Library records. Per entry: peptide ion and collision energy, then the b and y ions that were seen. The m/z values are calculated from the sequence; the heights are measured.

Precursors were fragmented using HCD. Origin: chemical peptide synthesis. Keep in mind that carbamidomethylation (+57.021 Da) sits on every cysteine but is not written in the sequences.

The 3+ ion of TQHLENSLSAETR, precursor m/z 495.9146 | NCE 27
175.119 1 y1
230.114 2 b2
276.167 10 y2
282.143 4 y5^2
338.685 1 y6^2
362.175 2 b6^2
367.172 3 b3
405.209 12 y3
405.691 8 b7^2
439.222 5 y8^2
462.233 1 b8^2
476.246 19 y4
480.257 3 b4
505.749 2 b9^2
563.278 100 y5
609.299 5 b5
628.815 2 y11^2
676.362 7 y6
723.342 4 b6
763.394 2 y7
810.374 23 b7
923.458 2 b8

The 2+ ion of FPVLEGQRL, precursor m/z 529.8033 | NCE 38
245.128 24 b2
288.203 2 y2
344.197 5 b3
358.208 1 y6^2
416.262 3 y3
456.269 7 y8^2
457.281 3 b4
473.283 33 y4
602.326 58 y5
715.410 100 y6
814.478 66 y7
911.531 19 y8

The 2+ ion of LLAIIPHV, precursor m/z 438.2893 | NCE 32
118.086 16 y1
227.175 27 b2
255.145 23 y2
298.213 9 b3
352.198 100 y3
465.282 8 y4
649.403 14 y6
762.487 7 y7

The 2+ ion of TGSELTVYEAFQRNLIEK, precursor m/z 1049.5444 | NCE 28
147.113 20 y1
276.155 100 y2
375.151 21 b4
389.239 72 y3
488.235 33 b5
589.283 22 b6
616.366 12 y5
688.351 19 b7
755.407 17 y12^2
772.468 35 y6
798.886 44 b14^2
805.930 54 y13^2
855.428 93 b15^2
862.473 45 y14^2
900.526 16 y7
970.510 14 y16^2
976.492 41 b17^2
1047.595 49 y8
1118.632 60 y9
1247.674 77 y10
1410.738 91 y11
1509.806 41 y12
1610.854 15 y13
1822.933 15 b16

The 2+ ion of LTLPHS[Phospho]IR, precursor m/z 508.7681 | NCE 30
175.119 18 y1
215.139 48 b2
288.203 16 y2
296.634 16 y4^2
345.160 100 y5^2
401.702 27 y6^2
452.226 11 y7^2
455.201 9 y3
689.313 86 y5
802.397 12 y6
903.445 8 y7

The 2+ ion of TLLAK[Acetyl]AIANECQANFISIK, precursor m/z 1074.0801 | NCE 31
147.113 31 y1
215.139 52 b2
260.197 13 y2
328.223 53 b3
347.229 42 y3
399.260 22 b4
569.366 34 b5
607.381 19 y5
640.403 21 b6
721.424 18 y6
792.461 16 y7
920.520 13 y8
1080.551 15 y9
1209.593 19 y10
1323.636 60 y11
1394.673 100 y12
1507.757 37 y13
1578.794 44 y14

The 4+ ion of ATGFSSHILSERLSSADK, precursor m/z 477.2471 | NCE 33
147.113 81 y1
173.092 69 b2
262.140 35 y2
333.177 10 y3
388.717 7 y7^2
420.209 12 y4
452.581 38 y12^3
481.591 30 y13^3
496.754 38 y9^2
507.241 11 y5
510.602 70 y14^3
553.296 100 y10^2
559.625 40 y15^3
578.632 75 y16^3
609.838 93 y11^2
612.315 16 y17^3
620.325 11 y6
678.367 63 y12^2
721.884 47 y13^2
765.400 92 y14^2
776.426 6 y7
838.934 7 y15^2
867.444 9 y16^2
905.469 3 y8
992.501 37 y9
1105.585 47 y10
1218.669 22 y11

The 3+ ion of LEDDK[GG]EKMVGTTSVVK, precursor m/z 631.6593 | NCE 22
147.113 8 y1
243.134 29 b2
246.181 2 y2
358.161 4 b3
461.257 3 y9^2
486.735 6 b7^2
552.255 19 b8^2
601.790 40 b9^2
630.300 5 b10^2
634.377 9 y6
691.398 60 y7
710.895 3 y12^2
768.409 9 y13^2
790.467 27 y8
824.398 2 b14^2
825.922 100 y14^2
890.443 42 y15^2
921.507 10 y9
972.463 5 b7
1103.504 3 b8

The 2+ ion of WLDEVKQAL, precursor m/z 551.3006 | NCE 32
132.102 48 y1
203.139 26 y2
300.171 43 b2
331.198 22 y3
415.198 15 b3
450.235 2 b7^2
459.293 100 y4
544.240 11 b4
558.361 41 y5
643.309 13 b5
687.404 20 y6
771.404 7 b6
802.430 93 y7
899.462 11 b7
915.515 33 y8
970.499 7 b8

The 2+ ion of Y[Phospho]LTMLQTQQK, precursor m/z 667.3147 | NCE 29
147.113 13 y1
275.171 7 y2
357.121 30 b2
403.230 6 y3
458.169 58 b3
489.258 8 y8^2
504.278 36 y4
545.800 2 y9^2
589.209 9 b4
632.336 52 y5
702.293 6 b5
745.420 89 y6
876.461 66 y7
977.508 100 y8
1187.517 2 b9